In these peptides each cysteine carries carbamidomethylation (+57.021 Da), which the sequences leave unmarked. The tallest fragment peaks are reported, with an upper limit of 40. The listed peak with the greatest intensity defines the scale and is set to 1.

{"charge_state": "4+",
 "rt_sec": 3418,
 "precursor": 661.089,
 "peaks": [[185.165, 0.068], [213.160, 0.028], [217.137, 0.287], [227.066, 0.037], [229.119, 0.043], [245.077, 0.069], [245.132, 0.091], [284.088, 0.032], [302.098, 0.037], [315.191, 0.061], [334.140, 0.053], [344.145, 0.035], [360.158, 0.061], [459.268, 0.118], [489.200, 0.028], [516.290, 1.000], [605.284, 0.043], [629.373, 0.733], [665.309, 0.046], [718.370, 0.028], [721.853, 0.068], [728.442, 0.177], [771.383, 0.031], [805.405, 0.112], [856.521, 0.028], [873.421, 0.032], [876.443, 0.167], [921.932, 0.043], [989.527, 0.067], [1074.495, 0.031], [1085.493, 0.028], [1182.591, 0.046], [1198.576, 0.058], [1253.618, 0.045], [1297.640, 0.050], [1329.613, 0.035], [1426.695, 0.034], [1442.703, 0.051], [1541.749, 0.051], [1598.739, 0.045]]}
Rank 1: MIDETAYIHPSAIVEDGAVIGANVR (confidence 99%)
Modified residues: none | Molecular formula: C115H185N31O38S | Explained intensity: 78% | Cleavages seen: 12 of 24 | Taxon: Photorhabdus laumondii | Neutral mass: 2640.327 Da | Stretches of unproven order: M1-I2, T5-H9, P10-A12, E15-G17, A22-R25
Annotated peaks:
185.165	int(IV-CO)
213.160	int(IV)
217.137	a2
227.066	int(DE-H2O)
229.119	int(ID)
245.077	int(DE)
245.132	b2
284.088	int(EDG-H2O)
302.098	int(EDG)
315.191	y6 2+
344.145	int(VED)
360.158	b3
459.268	y4
489.200	b4
516.290	y5
629.373	y6
665.309	b12 2+
721.853	b13 2+
728.442	y7
771.383	b14 2+
921.932	b17 2+
1074.495	b9
1329.613	b12
1442.703	b13

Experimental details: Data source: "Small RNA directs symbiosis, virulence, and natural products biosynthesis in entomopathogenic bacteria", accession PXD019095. Taxon: Photorhabdus laumondii. The digesting enzyme was trypsin. Acquisition was done on Q Exactive.